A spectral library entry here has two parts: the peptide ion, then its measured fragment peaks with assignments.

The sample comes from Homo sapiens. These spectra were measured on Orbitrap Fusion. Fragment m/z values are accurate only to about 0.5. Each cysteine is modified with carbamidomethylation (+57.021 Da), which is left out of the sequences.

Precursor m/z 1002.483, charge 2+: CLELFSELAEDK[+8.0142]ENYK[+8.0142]
mass 183.09, rel 12
mass 185.12, rel 20
mass 197.14, rel 10
mass 201.05, rel 12
mass 226.10, rel 13
mass 227.10, rel 12
mass 229.11, rel 11
mass 243.16, rel 14
mass 244.10, rel 13
mass 246.08, rel 65, assignment a(2)
mass 247.11, rel 14
mass 274.10, rel 52, assignment b(2)
mass 282.11, rel 21
mass 298.15, rel 13
mass 385.14, rel 13, assignment b(3)-H2O
mass 386.13, rel 13
mass 403.20, rel 100, assignment b(3)
mass 404.16, rel 15, assignment b(3)+i
mass 430.33, rel 12
mass 432.18, rel 11, assignment y(3)
mass 442.26, rel 10
mass 456.09, rel 10
mass 459.24, rel 10
mass 460.20, rel 11
mass 516.26, rel 18, assignment b(4)
mass 532.35, rel 10
mass 543.33, rel 11, assignment y(4)-H2O
mass 545.27, rel 10
mass 555.24, rel 13
mass 561.23, rel 13, assignment y(4)
mass 573.28, rel 21
mass 658.35, rel 13
mass 686.34, rel 22
mass 697.36, rel 18, assignment y(5)
mass 799.35, rel 11
mass 812.43, rel 19, assignment y(6)
mass 815.33, rel 10
mass 829.51, rel 31
mass 830.48, rel 19
mass 831.44, rel 12
mass 839.45, rel 25
mass 840.50, rel 13
mass 841.58, rel 12
mass 866.48, rel 10
mass 876.49, rel 10
mass 884.36, rel 10
mass 941.39, rel 15, assignment y(7)
mass 976.58, rel 11
mass 984.54, rel 10
mass 994.21, rel 13
mass 1012.45, rel 30, assignment y(8)
mass 1013.44, rel 13, assignment y(8)+i
mass 1079.55, rel 15
mass 1080.47, rel 11
mass 1125.54, rel 27, assignment y(9)
mass 1254.50, rel 14, assignment y(10)
mass 1341.53, rel 49, assignment y(11)
mass 1342.54, rel 23, assignment y(11)+i
mass 1418.69, rel 18
mass 1419.63, rel 22
mass 1420.55, rel 10
mass 1488.58, rel 39, assignment y(12)
mass 1489.61, rel 30, assignment y(12)+i
mass 1601.65, rel 18, assignment y(13)
How sure: very strong, 99%